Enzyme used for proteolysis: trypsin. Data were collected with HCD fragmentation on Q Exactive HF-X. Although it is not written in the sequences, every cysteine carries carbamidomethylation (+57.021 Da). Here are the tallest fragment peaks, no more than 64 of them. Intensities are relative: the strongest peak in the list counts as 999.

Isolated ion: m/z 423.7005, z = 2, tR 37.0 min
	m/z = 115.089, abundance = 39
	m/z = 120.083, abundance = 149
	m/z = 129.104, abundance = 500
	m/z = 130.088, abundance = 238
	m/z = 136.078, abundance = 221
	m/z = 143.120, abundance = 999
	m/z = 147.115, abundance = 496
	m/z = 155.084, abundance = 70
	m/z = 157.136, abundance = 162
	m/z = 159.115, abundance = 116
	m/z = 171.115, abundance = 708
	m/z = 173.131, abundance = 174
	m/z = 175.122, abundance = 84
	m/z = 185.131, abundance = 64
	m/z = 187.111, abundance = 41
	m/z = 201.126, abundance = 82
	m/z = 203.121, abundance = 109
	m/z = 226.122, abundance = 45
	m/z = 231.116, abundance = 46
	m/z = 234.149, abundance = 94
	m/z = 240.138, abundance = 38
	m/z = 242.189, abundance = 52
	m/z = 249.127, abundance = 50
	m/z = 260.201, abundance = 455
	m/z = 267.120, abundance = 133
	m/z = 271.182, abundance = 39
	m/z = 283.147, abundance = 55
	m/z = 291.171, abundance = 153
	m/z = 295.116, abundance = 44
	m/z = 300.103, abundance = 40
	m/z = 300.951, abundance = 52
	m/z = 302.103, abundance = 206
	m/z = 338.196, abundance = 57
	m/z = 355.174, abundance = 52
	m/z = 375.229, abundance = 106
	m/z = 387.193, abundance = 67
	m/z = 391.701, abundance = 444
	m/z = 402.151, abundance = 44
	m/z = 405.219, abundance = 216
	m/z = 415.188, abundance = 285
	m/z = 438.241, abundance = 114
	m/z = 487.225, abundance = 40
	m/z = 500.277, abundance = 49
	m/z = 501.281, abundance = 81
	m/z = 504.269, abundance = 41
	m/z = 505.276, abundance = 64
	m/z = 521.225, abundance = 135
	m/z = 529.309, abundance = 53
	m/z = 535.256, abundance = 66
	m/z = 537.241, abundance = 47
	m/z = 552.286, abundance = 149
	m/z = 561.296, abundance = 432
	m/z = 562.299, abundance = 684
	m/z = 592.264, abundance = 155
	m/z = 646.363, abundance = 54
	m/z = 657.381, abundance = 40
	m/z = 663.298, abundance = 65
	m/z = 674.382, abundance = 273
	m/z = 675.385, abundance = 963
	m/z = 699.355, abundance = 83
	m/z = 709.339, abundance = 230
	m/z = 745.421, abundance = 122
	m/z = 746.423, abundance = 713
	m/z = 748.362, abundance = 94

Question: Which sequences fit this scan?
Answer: M(+15.99)FNFGSK (99%)

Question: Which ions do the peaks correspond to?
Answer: 147.115 -> y1 +K, 234.149 -> y2 +S, 291.171 -> y3 +G, 438.241 -> y4 +F, 552.286 -> y5 +N, 699.355 -> y6 +F, 295.116 -> b2 +M(+15.99)F, 129.104 -> y1-18, 130.088 -> y1-17, 535.256 -> y5-17, 231.116 -> b2-64, 267.120 -> a2, 391.701 -> prec-64^2, 415.188 -> prec-17^2, 120.083 -> immonium F

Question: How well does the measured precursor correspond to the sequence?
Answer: The mass error is +14.5 ppm, as the calculated m/z is 423.6944.

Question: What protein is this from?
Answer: Cell shape-determining protein MreB (mreB, A0A1D2KDI7, Brochothrix thermosphacta), residues 1 to 7.